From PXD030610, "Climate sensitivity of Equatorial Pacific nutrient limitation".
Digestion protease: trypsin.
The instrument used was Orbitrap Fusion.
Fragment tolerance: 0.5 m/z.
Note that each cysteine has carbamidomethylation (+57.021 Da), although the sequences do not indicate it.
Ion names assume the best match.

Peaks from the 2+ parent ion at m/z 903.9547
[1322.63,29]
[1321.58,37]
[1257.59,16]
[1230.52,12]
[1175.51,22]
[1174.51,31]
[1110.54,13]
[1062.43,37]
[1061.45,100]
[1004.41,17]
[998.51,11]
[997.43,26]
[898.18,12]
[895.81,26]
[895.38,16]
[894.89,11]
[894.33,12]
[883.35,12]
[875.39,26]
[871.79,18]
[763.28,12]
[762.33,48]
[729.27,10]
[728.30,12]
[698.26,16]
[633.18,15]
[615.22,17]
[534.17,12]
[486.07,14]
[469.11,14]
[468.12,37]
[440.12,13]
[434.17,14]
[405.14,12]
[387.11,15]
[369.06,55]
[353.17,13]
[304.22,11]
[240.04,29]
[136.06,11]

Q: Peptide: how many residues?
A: It has 15 residues.

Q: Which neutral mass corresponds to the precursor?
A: Neutral mass = 2 × (m/z − 1.00728) = 1805.895 Da.

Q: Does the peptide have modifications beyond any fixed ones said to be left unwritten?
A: Yes - oxidation on M12.

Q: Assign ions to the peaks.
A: 304.22 is y2 +ER; 405.14 is y3 +T; 762.33 is y6 +PLM[Oxidation]; 875.39 is y7 +L; 1004.41 is y8 +E; 1061.45 is y9 +G; 1174.51 is y10 +I; 1321.58 is y11 +F; 486.07 is b4; 633.18 is b5 +F; 534.17 is y4-H2O; 240.04 is b2-H2O; 369.06 is b3-H2O; 468.12 is b4-H2O; 615.22 is b5-H2O; 728.30 is b6-H2O; 387.11 is b3 or y3-H2O; 894.89 is p-H2O++; 895.81 is p-NH3++; 763.28 is y6 M+1; 1062.43 is y9 M+1; 1175.51 is y10 M+1; 1322.63 is y11 M+1

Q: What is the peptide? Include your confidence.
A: EQEVFIGELPLM[Oxidation]TER (prob. 99%)